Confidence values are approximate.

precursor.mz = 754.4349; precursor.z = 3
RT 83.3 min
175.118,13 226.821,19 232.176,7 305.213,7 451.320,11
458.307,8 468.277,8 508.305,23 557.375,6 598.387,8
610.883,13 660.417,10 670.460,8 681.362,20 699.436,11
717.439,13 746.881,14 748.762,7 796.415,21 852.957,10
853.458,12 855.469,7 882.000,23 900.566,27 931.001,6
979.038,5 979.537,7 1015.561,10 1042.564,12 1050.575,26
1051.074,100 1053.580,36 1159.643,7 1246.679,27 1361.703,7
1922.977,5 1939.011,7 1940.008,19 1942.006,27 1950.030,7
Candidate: [+304.2071]-YK[+304.2071]DSGSDMVLVGLLR (0.99)
Modified residues: a TMTpro tag on the N-terminus and a TMTpro tag on K2
Elemental formula: C88[13C]14H171N21[15N]4O29S
Theoretical neutral mass: 2260.2746 Da
Precursor mass error: +3.6 ppm
Matched intensity: 33%
Bond coverage: 10 of 14
Assignments: 175.118 is y1 | 305.213 is whole tag | 458.307 is y4 | 468.277 is b1 | 508.305 is b3^2 | 557.375 is y5 | 670.460 is y6 | 681.362 is b7^2 | 746.881 is b8^2 | 796.415 is b9^2 | 852.957 is b10^2 | 853.458 is b10^2 13C | 931.001 is b12^2 | 979.038 is b13-17^2 | 979.537 is b13-17^2 13C | 1246.679 is b6 | 1361.703 is b7

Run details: The protease used was trypsin. These spectra were measured on Orbitrap Fusion Lumos.